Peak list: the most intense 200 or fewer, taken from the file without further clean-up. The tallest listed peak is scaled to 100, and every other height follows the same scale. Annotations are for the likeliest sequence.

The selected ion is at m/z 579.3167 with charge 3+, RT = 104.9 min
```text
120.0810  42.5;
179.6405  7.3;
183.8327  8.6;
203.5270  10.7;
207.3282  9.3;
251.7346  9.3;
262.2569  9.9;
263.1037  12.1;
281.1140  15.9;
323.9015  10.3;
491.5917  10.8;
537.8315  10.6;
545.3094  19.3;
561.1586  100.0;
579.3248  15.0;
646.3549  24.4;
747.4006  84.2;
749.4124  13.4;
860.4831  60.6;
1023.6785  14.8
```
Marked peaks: 747.4006 (y6), 860.4831 (y7), 120.0810 (Imm-F), 646.3549 (y5), 545.3094 (y4), 263.1037 (b2)
Peptide call: FDVATQTLLTTEQLR (probable)
PTMs: none; Precursor error: +7.5 ppm; Matched intensity: 50%; Backbone bonds with an ion: 5 of 14; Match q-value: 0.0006; Measured neutral mass: 1734.928 Da; Residues whose order the peaks leave open: F1-D2, V3-L8, E12-R15

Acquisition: The material is from Mus musculus. Sample conditions: strain: F9; tumor type: teratocarcinoma; extract: membrane-enriched fraction. Digestion: trypsin. Tandem mass spectra were obtained on Q Exactive by means of HCD fragmentation.